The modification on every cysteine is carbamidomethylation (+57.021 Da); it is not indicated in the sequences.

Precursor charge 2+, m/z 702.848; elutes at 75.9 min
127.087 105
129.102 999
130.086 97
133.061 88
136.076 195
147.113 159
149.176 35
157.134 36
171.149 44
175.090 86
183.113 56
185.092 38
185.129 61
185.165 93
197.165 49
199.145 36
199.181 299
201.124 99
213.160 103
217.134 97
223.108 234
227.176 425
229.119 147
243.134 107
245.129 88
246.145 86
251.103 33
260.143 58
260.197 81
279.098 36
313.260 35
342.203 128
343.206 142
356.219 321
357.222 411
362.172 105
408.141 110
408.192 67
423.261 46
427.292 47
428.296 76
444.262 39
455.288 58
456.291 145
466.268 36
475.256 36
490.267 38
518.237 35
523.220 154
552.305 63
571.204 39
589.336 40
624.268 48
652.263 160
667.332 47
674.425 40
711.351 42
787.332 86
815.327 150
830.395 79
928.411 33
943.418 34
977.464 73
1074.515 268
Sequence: AMKPFYDEYIK - 99%
Modified residues: none | Chemical formula: C67H97N13O18S | Explained intensity: 30% | Bond coverage: 8 of 10 | Precursor neutral mass: 1403.681 Da
Assigned peaks: y1 at 147.11, y2 at 260.20, y3 at 423.26, y4 at 552.31, y5 at 667.33, y6 at 830.40, y7 at 977.46, y8 at 1074.52, y1-H2O at 129.10, y1-NH3 at 130.09, a2 at 175.09, Imm-Y at 136.08

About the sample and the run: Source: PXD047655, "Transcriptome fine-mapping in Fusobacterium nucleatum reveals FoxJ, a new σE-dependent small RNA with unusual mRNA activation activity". The biological source of the sample is Fusobacterium nucleatum subsp. nucleatum ATCC 23726. Sample conditions: strain: ATCC 23726; material: cells; genome: NZ_CP028109.1. The protein sample was treated with trypsin for digestion. Spectra were recorded on Orbitrap Fusion using HCD fragmentation.